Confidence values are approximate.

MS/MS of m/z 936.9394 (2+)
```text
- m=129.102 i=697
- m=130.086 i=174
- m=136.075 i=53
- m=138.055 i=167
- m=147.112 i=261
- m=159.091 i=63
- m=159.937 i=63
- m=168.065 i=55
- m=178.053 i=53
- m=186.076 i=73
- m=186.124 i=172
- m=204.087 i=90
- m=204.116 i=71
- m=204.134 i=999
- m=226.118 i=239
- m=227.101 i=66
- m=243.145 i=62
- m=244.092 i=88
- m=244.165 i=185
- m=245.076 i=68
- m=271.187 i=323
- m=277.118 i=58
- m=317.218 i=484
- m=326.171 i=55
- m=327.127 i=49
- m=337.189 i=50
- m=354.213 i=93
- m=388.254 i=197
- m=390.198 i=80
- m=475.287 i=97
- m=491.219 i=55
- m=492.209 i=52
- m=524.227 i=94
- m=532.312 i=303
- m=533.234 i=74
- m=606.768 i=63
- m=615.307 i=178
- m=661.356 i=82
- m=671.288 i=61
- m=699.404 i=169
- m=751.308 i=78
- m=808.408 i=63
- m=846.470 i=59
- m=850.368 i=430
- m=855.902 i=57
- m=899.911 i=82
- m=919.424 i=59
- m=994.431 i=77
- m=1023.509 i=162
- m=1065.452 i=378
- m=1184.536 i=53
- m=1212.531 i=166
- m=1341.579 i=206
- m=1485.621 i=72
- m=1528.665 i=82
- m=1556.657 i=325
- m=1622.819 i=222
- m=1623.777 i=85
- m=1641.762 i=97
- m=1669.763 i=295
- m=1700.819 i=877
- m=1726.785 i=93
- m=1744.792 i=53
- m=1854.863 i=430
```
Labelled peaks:
| m/z | ion |
|---|---|
| 129.102 | y1-H2O |
| 130.086 | y1-NH3 |
| 136.075 | immonium Y |
| 147.112 | y1 |
| 186.124 | y2-H2O |
| 204.134 | y2 |
| 277.118 | int. FE |
| 317.218 | y3 |
| 388.254 | y4 |
| 475.287 | y5 |
| 492.209 | int. SQFE |
| 524.227 | b9-H2O²⁺ |
| 532.312 | y6 |
| 533.234 | b9²⁺ |
| 606.768 | b10²⁺ |
| 661.356 | y7 |
| 671.288 | b11²⁺ |
| 751.308 | b6 |
| 808.408 | y8 |
| 850.368 | b7 |
| 1023.509 | y10 |
| 1065.452 | b9 |
| 1184.536 | a10 |
| 1212.531 | b10 |
| 1341.579 | b11 |
| 1485.621 | b13 |
| 1528.665 | a14 |
| 1556.657 | b14 |
| 1669.763 | b15 |
| 1700.819 | y16 |
| 1726.785 | b16 |
Candidate: D(+57.02)SGRDYVSQFEGSALGK
Match probability: 0.35
Could also be: DSGRD(+57.02)YVSQFEGSALGK, probability 0.25; (+57.02)-DSGRDYVSQFEGSALGK, probability 0.15; none of these, probability 0.25

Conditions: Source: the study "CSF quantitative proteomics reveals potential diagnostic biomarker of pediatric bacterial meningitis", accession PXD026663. The sample derives from Homo sapiens. Sample details: material: cerebrospinal fluid. Enzyme: trypsin. MS used: Q Exactive. Multiply charged fragments may be listed at their singly charged m/z, since the data were charge-deconvoluted.